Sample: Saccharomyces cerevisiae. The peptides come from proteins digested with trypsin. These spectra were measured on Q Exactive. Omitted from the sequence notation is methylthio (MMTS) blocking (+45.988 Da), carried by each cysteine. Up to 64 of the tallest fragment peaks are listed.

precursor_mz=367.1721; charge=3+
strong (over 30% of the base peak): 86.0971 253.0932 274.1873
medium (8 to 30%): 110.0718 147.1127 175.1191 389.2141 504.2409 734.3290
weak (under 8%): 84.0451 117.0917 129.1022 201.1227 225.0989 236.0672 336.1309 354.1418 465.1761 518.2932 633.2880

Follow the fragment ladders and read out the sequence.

Converting the precursor at m/z 367.1721 (3+) to neutral mass gives 1098.494 Da.

Stepping through the y ions from the C-terminus, beginning from water plus a proton (19.018):
y1 175.1191: +156.1013 = R
y2 274.1873: +99.0682 = V
y3 389.2141: +115.0268 = D
y4 504.2409: +115.0268 = maybe D
y5 633.2880: +129.0471 = E
y6 734.3290: +101.0410 = T
What is left from the last y ion to MH+: 365.17 = a stretch of undetermined residues

These steps get as far as <gap 365.17>TE<gap 115.0268>DVR, leaving the gaps open.

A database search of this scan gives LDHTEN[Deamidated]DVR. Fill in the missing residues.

- LDH: calculated 365.170, observed 365.17
- N[Deamidated]: calculated 115.027, observed 115.0268
Whole peptide: calculated 1098.494 Da, measured 1098.494.

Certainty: 0.99
Peak annotations:
* 84.0451 = E-H2O immonium
* 86.0971 = L/I immonium
* 110.0718 = H immonium
* 175.1191 = y1
* 201.1227 = a2
* 225.0989 = internal-DH-CO
* 253.0932 = internal-DH
* 274.1873 = y2
* 336.1309 = internal-DHT-H2O
* 354.1418 = internal-DHT
* 389.2141 = y3
* 504.2409 = y4
* 633.2880 = y5
* 734.3290 = y6